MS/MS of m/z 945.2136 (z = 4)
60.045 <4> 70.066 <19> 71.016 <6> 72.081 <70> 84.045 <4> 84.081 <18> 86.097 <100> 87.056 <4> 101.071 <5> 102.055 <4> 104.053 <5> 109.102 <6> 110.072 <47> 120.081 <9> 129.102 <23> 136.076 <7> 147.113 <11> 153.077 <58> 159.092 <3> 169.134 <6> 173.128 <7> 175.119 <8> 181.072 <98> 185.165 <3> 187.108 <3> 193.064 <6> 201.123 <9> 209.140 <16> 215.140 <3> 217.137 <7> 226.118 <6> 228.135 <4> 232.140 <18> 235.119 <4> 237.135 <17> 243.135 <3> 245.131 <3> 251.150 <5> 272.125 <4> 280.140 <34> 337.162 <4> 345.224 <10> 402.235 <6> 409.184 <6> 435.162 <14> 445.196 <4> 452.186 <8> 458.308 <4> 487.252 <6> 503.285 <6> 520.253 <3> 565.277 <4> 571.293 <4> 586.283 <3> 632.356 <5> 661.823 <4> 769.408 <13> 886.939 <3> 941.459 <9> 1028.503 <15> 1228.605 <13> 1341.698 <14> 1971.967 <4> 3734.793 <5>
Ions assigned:
175.119  y1
232.140  y2
345.224  y3
458.308  y4
632.356  y5
769.408  y6
941.459  y8
1028.503  y9
571.293  y10++
1228.605  y11
1341.698  y12
1971.967  y18
181.072  b1
280.140  b2
337.162  b3
452.186  b4
565.277  b5
153.077  a1
173.128  VT-CO internal
187.108  VS internal
201.123  VT internal
215.140  IE-CO internal
228.135  GVA internal
243.135  IE internal
272.125  VGD internal
445.196  SIED internal
60.045  imm S
72.081  imm V
84.045  imm E-H2O
84.081  imm K-NH3
86.097  imm L/I
87.056  imm N
102.055  imm E
110.072  imm H
Suggested sequence: [Carbamyl]-HVGDLGNVTADKDGVADVSIEDSVISLSGDHC[Propionamide]IIGR, low
Observed mass: 3776.825 Da

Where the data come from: Taxon: Homo sapiens. Sample conditions: strain: SH-SY5Y; material: cell lysate tryptic digest (pooled, untreated cells); treatment: none (unconverted control digest); dose: none. The proteins underwent trypsin digestion. Instrument | Q Exactive.